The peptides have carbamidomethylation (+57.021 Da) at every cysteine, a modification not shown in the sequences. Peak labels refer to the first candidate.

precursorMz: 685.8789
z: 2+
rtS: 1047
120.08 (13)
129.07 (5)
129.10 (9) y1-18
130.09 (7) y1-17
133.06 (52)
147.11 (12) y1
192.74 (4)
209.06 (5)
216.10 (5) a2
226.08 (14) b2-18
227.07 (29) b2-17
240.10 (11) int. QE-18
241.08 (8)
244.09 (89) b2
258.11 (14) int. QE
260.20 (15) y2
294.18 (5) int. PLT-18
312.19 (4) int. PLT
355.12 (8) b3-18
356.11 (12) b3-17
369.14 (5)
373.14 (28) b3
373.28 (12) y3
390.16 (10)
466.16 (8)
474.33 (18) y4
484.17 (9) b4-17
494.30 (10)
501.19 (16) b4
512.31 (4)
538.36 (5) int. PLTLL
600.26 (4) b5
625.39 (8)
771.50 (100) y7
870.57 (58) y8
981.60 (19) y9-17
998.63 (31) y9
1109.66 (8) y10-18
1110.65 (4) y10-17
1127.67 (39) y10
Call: N[Deamidated]QEQVSPLTLLK (toss-up) / NQ[Deamidated]EQVSPLTLLK (toss-up)
Protein match: Alpha-2-antiplasmin (SERPINF2, P08697)
Species: Homo sapiens
Neutral mass: 1369.743 Da

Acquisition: The biological source of the sample is Homo sapiens. The peptide ions were fragmented by HCD.